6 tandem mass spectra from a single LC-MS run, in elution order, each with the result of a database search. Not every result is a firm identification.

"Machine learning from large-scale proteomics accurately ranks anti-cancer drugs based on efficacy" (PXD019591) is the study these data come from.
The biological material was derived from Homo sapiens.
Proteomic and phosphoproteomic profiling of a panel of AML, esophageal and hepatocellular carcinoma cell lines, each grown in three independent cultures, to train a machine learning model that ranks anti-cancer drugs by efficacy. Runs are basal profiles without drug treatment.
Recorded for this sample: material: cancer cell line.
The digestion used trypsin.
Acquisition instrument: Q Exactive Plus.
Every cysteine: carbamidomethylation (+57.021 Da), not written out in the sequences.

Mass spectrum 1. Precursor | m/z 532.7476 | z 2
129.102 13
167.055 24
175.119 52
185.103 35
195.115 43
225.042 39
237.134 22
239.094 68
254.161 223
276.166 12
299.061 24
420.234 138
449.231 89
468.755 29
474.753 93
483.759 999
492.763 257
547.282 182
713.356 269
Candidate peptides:
1) PRPS(+79.97)PSSTR (prob. 99%)
Modified residues: phosphorylation on S4 | Measured neutral mass: 1063.481 Da
Peak identities: 175.12 is y1, 237.13 is b2-NH3, 254.16 is b2, 276.17 is y2, 420.23 is b4-H3PO4, 483.76 is p-H3PO4^2, 547.28 is y5, 713.36 is y7-H3PO4

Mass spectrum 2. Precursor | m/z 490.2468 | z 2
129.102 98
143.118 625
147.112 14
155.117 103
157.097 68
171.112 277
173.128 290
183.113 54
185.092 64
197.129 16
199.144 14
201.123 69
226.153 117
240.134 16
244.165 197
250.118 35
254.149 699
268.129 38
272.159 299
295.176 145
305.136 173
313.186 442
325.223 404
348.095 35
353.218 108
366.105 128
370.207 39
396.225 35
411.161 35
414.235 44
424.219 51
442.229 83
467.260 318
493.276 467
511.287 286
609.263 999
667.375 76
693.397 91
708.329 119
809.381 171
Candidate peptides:
1) GLTVPTS(+79.97)PK (prob. 99%)
Modified residues: phosphorylation on S7 | Measured neutral mass: 978.479 Da
Peak identities: 129.10 is y1-H2O, 143.12 is a2, 147.11 is y1, 171.11 is b2, 173.13 is int TV-CO, 183.11 is int TV-H2O, 197.13 is int VP, 201.12 is int TV, 226.15 is y2-H2O, 244.17 is y2, 254.15 is b3-H2O, 272.16 is b3, 305.14 is y5^2, 313.19 is y3-H3PO4, 348.10 is int PTS(+79.97)-H2O, 353.22 is b4-H2O, 366.11 is int PTS(+79.97), 411.16 is y3, 414.24 is y4-H3PO4, 511.29 is y5-H3PO4, 609.26 is y5, 708.33 is y6, 809.38 is y7

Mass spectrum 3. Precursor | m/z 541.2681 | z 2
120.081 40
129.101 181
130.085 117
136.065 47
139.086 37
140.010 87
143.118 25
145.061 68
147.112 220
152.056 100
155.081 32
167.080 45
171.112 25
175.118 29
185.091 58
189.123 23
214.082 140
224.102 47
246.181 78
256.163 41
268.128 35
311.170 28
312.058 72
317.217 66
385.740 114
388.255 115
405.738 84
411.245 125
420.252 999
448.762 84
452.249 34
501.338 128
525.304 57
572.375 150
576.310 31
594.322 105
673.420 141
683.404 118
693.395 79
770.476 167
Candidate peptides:
1) SGS(+79.97)PTALAAVK (prob. 99%)
Modified residues: phosphorylation on S3 | Measured neutral mass: 1080.522 Da
Peak identities: 129.10 is y1-H2O, 130.09 is y1-NH3, 143.12 is int AV-CO, 145.06 is b2, 147.11 is y1, 171.11 is int AV, 214.08 is b3-H3PO4, 246.18 is y2, 256.16 is int ALA, 312.06 is b3, 317.22 is y3, 385.74 is y8^2, 388.26 is y4, 420.25 is y9-H3PO4^2, 448.76 is y10-H3PO4^2, 501.34 is y5, 525.30 is int PTALAA, 572.38 is y6, 673.42 is y7, 770.48 is y8

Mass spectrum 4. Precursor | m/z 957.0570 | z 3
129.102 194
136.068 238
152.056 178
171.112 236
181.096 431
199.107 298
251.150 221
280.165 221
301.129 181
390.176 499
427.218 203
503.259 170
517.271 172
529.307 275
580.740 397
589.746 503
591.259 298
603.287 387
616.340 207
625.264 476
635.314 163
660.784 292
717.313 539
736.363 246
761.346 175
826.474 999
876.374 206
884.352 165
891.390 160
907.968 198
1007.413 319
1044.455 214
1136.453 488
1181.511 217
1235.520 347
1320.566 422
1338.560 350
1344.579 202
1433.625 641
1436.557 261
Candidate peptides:
1) LHGPTETS(+79.97)SCSGAAPTVEMDEELHYA (prob. 35%)
2) LHGPTETSS(+79.97)CSGAAPTVEMDEELHYA (prob. 30%)
3) LHGPTETSSCS(+79.97)GAAPTVEMDEELHYA (prob. 25%)
Measured neutral mass: 2868.149 Da
Peak identities under the best match: 251.15 is b2, 390.18 is y3, 427.22 is int PTVE, 503.26 is y4, 635.31 is b6, 717.31 is y12^2, 736.36 is b7, 761.35 is y6, 876.37 is y7, 1007.41 is y8, 1136.45 is y9, 1235.52 is y10, 1338.56 is b14-H3PO4, 1433.63 is y12, 1436.56 is b14

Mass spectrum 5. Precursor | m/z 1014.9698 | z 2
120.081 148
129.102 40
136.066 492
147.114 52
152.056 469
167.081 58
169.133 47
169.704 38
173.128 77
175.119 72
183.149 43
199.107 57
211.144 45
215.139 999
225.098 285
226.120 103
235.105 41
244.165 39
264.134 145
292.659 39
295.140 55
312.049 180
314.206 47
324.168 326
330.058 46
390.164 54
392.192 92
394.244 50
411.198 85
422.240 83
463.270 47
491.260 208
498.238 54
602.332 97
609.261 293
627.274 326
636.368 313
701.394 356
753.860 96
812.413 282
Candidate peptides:
1) SHVSSEPYEPIS(+79.97)PPQVPV (prob. 85%)
Modified residues: phosphorylation on S12 | Measured neutral mass: 2027.925 Da
Peak identities: 183.15 is int PI-CO, 211.14 is int PI, 215.14 is y2, 225.10 is b2, 226.12 is int PQ, 314.21 is y3, 324.17 is b3, 390.16 is int EPY, 411.20 is b4, 422.24 is int PPQV, 609.26 is b6-H2O, 627.27 is b6, 636.37 is y6

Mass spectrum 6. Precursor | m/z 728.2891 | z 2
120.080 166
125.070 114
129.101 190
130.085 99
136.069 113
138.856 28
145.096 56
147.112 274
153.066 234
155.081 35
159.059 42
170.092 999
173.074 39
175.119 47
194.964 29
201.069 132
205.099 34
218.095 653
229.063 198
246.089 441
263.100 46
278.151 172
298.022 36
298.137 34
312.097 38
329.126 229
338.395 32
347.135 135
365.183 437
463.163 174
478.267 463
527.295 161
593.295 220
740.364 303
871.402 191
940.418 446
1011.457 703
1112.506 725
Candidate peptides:
1) NMTAS(+79.97)MFDLSMK (prob. 99%)
Modified residues: phosphorylation on S5 | Measured neutral mass: 1454.564 Da
Peak identities: 120.08 is Imm-F, 129.10 is y1-H2O, 130.09 is y1-NH3, 147.11 is y1, 218.10 is a2, 229.06 is b2-NH3, 246.09 is b2, 263.10 is int FD, 278.15 is y2, 329.13 is b3-H2O, 347.14 is b3, 365.18 is y3, 478.27 is y4, 593.30 is y5, 740.36 is y6, 871.40 is y7, 940.42 is y8-H3PO4, 1011.46 is y9-H3PO4, 1112.51 is y10-H3PO4